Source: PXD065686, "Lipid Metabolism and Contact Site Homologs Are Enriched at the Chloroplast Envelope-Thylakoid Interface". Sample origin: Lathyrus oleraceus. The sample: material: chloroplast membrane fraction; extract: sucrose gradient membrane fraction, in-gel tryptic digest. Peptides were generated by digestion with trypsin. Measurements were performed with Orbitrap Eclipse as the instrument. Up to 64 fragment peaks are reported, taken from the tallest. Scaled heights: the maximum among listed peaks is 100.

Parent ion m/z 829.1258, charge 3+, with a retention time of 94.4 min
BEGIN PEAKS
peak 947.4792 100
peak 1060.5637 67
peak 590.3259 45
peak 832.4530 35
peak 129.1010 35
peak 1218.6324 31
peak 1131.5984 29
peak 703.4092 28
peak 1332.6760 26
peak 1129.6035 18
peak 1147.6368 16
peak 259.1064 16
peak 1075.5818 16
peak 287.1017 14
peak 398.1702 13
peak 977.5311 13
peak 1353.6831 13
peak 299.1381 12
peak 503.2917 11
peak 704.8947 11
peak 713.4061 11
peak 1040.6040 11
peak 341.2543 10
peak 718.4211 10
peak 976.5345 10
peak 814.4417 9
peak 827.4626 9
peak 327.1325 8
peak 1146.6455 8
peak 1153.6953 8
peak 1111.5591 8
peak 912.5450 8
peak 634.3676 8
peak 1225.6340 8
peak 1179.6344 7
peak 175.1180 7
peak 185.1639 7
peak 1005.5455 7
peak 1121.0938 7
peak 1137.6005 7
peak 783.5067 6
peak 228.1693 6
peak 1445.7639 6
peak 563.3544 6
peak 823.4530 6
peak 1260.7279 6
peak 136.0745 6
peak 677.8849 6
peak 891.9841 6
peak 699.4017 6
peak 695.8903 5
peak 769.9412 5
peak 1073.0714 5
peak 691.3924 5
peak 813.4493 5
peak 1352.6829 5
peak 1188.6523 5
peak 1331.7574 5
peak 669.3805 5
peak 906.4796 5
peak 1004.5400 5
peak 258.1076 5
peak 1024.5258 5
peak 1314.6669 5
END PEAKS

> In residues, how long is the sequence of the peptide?
The peptide has 22 residues.

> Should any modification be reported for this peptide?
No.

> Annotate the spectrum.
y1	175.1180
y4	503.2917
y5	590.3259
y6	703.4092
y7	832.4530
y8	947.4792
y9	1060.5637
y10	1131.5984
y11	1218.6324
y12	1332.6760
y13	1445.7639
y19^2+	1073.0714
y20^2+	1129.6035
b2	228.1693
b3	341.2543
b7	783.5067
b8	912.5450
b9	1040.6040
b10	1153.6953
b11^2+	634.3676
b12^2+	677.8849
b13^2+	713.4061
b14^2+	769.9412
b15^2+	827.4626
b16^2+	891.9841
y7-H2O	814.4417
y12-H2O	1314.6669
y20-NH3^2+	1121.0938
b12-NH3^2+	669.3805
b13-NH3^2+	704.8947
p-NH3^3+	823.4530
internal EQ	258.1076

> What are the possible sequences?
KVLSNKIEQLNSAIDEISSQLR
Confidence: very high

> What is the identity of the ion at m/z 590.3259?
Identity of m/z 590.3259: y5 - the last 5 residues (SSQLR), charge 1+.

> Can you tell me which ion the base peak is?
m/z 947.4792 represents y8, namely the last 8 residues (DEISSQLR), charge 1+.

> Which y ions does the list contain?
y1, y4, y5, y6, y7, y8, y9, y10, y11, y12, y13, y19 and y20.

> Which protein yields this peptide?
glyceraldehyde-3-phosphate dehydrogenase (NADP(+)) (phosphorylating) (KIW84_050286, A0A9D4WKT7, Pisum sativum), residues 124 to 145 (shared; other genes: 1).